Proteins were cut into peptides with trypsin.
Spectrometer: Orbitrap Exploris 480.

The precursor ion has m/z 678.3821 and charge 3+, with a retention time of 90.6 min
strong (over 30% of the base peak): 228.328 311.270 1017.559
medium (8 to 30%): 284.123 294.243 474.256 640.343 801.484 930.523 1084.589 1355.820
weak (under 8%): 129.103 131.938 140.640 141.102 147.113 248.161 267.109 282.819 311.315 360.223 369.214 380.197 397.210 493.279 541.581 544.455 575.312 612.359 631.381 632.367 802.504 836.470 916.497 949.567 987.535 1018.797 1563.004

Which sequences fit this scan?
EHIIFPVLPADLITPETK
Reliability: 0.99

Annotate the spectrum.
  129.10 y1-H2O
  147.11 y1
  248.16 y2
  267.11 b2
  284.12 int. PAD
  380.20 b3
  397.21 int. LPAD
  474.26 y4
  493.28 b4
  575.31 y5
  640.34 b5
  801.48 y7
  836.47 b7
  916.50 y8
  949.57 b8
  987.54 y9
  1084.59 y10

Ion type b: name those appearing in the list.
b2, b3, b4, b5, b7 and b8.

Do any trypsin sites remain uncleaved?
It has none.

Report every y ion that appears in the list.
y1, y2, y4, y5, y7, y8, y9 and y10.

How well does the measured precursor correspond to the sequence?
Referenced to the computed m/z of 678.3821, the error is 0.0 ppm.